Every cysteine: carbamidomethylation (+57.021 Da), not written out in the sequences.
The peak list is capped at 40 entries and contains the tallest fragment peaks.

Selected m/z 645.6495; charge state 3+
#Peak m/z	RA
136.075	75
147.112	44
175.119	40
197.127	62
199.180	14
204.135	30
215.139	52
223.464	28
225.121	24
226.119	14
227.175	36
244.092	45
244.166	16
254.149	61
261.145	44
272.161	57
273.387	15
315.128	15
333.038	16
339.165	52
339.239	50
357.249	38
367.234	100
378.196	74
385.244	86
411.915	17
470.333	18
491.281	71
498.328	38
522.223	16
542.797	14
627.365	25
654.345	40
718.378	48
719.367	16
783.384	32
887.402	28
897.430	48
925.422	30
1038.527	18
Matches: {"[-17.0265]-QLNEAEKELNEYLSSGK": "99%"}
Monoisotopic mass: 1933.9269 Da
Share of listed intensity explained: 40%
Fragment ions: {"Imm-Y": 136.075, "y1": 147.112, "a2": 197.127, "y2": 204.135, "b2": 225.121, "int NEA": 315.128, "b3": 339.165, "y4": 378.196, "y5": 491.281, "b5-NH3": 522.223, "y6": 654.345, "y7": 783.384, "y8": 897.430, "b8": 925.422}

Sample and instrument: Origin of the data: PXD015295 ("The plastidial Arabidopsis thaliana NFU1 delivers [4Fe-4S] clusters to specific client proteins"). Sample organism: Arabidopsis thaliana. Conditions of this sample: material: seedlings; time: 14 days; extract: anti-GFP co-immunoprecipitate. enzyme=trypsin. MS instrument: Q Exactive. Processing: isotope clusters collapsed and converted to charge 1; other peaks left as measured.